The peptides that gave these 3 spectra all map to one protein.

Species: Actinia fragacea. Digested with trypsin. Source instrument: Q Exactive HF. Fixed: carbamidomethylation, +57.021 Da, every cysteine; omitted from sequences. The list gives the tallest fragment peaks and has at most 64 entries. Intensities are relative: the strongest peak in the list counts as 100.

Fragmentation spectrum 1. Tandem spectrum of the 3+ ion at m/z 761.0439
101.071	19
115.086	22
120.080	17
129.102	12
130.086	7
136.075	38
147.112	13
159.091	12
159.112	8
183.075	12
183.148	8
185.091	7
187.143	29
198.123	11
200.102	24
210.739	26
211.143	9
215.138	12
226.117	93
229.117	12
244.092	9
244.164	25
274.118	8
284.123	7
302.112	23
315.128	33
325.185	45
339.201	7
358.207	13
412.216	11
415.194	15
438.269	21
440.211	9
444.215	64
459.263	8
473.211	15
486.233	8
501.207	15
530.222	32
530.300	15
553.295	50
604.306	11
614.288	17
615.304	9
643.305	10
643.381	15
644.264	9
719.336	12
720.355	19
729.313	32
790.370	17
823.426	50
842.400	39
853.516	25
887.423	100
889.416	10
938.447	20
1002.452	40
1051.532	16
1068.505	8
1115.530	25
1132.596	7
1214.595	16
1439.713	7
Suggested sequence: AQDWLDIPQVLDPADM[Oxidation]VNPK [0.99]
Fragment matches:
101.071	19	immonium Q
115.086	22	?
120.080	17	?
129.102	12	y1-H2O+
130.086	7	y1-NH3+
136.075	38	?
147.112	13	y1+
159.091	12	immonium W
159.112	8	?
183.075	12	b2-NH3+
183.148	8	internal-IP-CO
185.091	7	?
187.143	29	?
198.123	11	internal-PQ-CO
200.102	24	b2+
210.739	26	?
211.143	9	internal-IP
215.138	12	?
226.117	93	internal-PQ
229.117	12	internal-LD
244.092	9	internal-QD
244.164	25	y2+
274.118	8	internal-DW-CO
284.123	7	internal-DPA
302.112	23	internal-DW
315.128	33	b3+
325.185	45	internal-PQV
339.201	7	internal-IPQ
358.207	13	y3+
412.216	11	y8-CH4SO++
415.194	15	internal-DWL
438.269	21	internal-IPQV
440.211	9	?
444.215	64	y8++
459.263	8	?
473.211	15	a4+
486.233	8	?
501.207	15	b4+
530.222	32	internal-DWLD
530.300	15	?
553.295	50	internal-PQVLD
604.306	11	y5+
614.288	17	b5+
615.304	9	?
643.305	10	?
643.381	15	?
644.264	9	internal-PADM[Oxidation]VN
719.336	12	y6+
720.355	19	y13++
729.313	32	b6+
790.370	17	y7+
823.426	50	y8-CH4SO+
842.400	39	b7+
853.516	25	?
887.423	100	y8+
889.416	10	?
938.447	20	y9-CH4SO+
1002.452	40	y9+
1051.532	16	y10-CH4SO+
1068.505	8	?
1115.530	25	y10+
1132.596	7	?
1214.595	16	y11+
1439.713	7	y13+

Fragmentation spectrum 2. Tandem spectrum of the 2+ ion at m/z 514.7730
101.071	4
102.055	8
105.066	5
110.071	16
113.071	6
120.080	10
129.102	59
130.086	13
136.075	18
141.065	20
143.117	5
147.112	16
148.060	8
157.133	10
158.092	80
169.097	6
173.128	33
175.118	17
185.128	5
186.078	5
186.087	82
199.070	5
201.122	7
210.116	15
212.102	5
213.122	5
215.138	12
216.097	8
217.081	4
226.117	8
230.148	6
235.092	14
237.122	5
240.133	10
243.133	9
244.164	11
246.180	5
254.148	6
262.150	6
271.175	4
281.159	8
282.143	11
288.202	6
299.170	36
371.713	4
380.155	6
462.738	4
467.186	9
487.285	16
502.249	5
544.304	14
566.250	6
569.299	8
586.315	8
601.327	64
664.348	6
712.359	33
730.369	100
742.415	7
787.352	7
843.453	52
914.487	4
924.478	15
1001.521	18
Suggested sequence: NAIEGGPGSVK [0.99]
Fragment matches:
101.071	4	?
102.055	8	immonium E
105.066	5	?
110.071	16	?
113.071	6	?
120.080	10	?
129.102	59	y1-H2O+
130.086	13	y1-NH3+
136.075	18	?
141.065	20	?
143.117	5	?
147.112	16	y1+
148.060	8	?
157.133	10	internal-AI-CO
158.092	80	a2+
169.097	6	?
173.128	33	?
175.118	17	?
185.128	5	internal-AI
186.078	5	?
186.087	82	b2+
199.070	5	?
201.122	7	?
210.116	15	?
212.102	5	internal-GGP
213.122	5	?
215.138	12	internal-IE-CO
216.097	8	?
217.081	4	?
226.117	8	?
230.148	6	?
235.092	14	?
237.122	5	?
240.133	10	?
243.133	9	internal-IE
244.164	11	?
246.180	5	y2+
254.148	6	?
262.150	6	?
271.175	4	a3+
281.159	8	b3-H2O+
282.143	11	b3-NH3+
288.202	6	?
299.170	36	b3+
371.713	4	?
380.155	6	?
462.738	4	?
467.186	9	?
487.285	16	y5+
502.249	5	?
544.304	14	y6+
566.250	6	?
569.299	8	?
586.315	8	?
601.327	64	y7+
664.348	6	?
712.359	33	y8-H2O+
730.369	100	y8+
742.415	7	?
787.352	7	?
843.453	52	y9+
914.487	4	y10+
924.478	15	?
1001.521	18	?

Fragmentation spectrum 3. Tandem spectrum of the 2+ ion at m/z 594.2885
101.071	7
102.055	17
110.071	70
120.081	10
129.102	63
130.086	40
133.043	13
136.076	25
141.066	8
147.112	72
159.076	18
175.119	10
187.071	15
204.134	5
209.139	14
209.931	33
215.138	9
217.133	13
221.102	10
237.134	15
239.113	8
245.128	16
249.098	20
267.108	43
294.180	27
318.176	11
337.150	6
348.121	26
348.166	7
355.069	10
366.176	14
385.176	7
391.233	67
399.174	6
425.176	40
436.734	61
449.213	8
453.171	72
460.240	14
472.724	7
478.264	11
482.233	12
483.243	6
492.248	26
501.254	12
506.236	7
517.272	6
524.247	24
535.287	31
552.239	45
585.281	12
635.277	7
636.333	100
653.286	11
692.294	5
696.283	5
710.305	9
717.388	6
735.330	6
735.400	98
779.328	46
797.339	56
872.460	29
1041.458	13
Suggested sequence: ADEHVTGSPFK [0.99]
Fragment matches:
101.071	7	?
102.055	17	immonium E
110.071	70	immonium H
120.081	10	immonium F
129.102	63	y1-H2O+
130.086	40	y1-NH3+
133.043	13	?
136.076	25	?
141.066	8	?
147.112	72	y1+
159.076	18	a2+
175.119	10	?
187.071	15	b2+
204.134	5	?
209.139	14	internal-HV-CO
209.931	33	?
215.138	9	?
217.133	13	internal-PF-CO
221.102	10	?
237.134	15	internal-HV
239.113	8	internal-EH-CO
245.128	16	internal-PF
249.098	20	internal-EH-H2O
267.108	43	internal-EH
294.180	27	y2+
318.176	11	?
337.150	6	?
348.121	26	?
348.166	7	internal-EHV-H2O
355.069	10	?
366.176	14	internal-EHV
385.176	7	?
391.233	67	y3+
399.174	6	b8++
425.176	40	a4+
436.734	61	y8++
449.213	8	?
453.171	72	b4+
460.240	14	?
472.724	7	?
478.264	11	y4+
482.233	12	?
483.243	6	?
492.248	26	y9-H2O++
501.254	12	y9++
506.236	7	?
517.272	6	y5-H2O+
524.247	24	a5+
535.287	31	y5+
552.239	45	b5+
585.281	12	parent-H2O++
635.277	7	b6-H2O+
636.333	100	y6+
653.286	11	b6+
692.294	5	b7-H2O+
696.283	5	?
710.305	9	b7+
717.388	6	y7-H2O+
735.330	6	?
735.400	98	y7+
779.328	46	b8-H2O+
797.339	56	b8+
872.460	29	y8+
1041.458	13	b10+

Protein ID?
Filamin-A-like (LOC116305872, A0A6P8IWE9, Actinia tenebrosa).